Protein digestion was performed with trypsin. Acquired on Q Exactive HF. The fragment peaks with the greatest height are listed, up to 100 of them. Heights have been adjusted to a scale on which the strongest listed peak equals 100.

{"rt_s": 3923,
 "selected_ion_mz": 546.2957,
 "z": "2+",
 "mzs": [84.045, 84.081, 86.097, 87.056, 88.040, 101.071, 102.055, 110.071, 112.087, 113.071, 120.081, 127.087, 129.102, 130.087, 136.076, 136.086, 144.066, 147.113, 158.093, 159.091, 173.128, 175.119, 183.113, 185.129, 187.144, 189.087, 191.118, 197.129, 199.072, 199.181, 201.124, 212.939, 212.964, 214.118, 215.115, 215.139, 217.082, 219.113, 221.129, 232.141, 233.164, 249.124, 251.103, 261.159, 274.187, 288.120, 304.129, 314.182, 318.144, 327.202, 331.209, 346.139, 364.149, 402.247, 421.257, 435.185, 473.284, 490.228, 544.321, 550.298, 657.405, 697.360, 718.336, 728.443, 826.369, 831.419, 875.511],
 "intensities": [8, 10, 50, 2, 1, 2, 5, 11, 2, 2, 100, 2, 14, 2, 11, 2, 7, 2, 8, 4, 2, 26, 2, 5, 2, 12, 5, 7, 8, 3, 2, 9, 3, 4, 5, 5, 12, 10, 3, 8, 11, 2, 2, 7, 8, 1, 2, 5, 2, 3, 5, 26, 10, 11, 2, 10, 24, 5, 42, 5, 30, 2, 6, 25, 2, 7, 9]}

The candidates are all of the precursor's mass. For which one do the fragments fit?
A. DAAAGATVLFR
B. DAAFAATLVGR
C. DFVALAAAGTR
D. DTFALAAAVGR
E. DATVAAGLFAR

Option D. b and y ion matches: 1 for A, 3 for B, 1 for C, 12 for D and 2 for E.

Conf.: secure, 99%
Fragment assignments: {"86.097": "imm. L/I", "88.040": "a1", "112.087": "imm. R-NH3", "120.081": "imm. F", "158.093": "y1-NH3", "175.119": "y1", "185.129": "AL internal", "189.087": "a2", "191.118": "FA-CO internal", "199.072": "b2-H2O", "214.118": "AAA internal", "215.115": "y2-NH3", "217.082": "b2", "219.113": "FA internal", "221.129": "TF-CO internal", "232.141": "y2", "249.124": "TF internal", "314.182": "y3-NH3", "327.202": "ALAA internal", "331.209": "y3", "346.139": "b3-H2O", "364.149": "b3", "402.247": "y4", "435.185": "b4", "473.284": "y5", "544.321": "y6", "657.405": "y7", "728.443": "y8", "875.511": "y9"}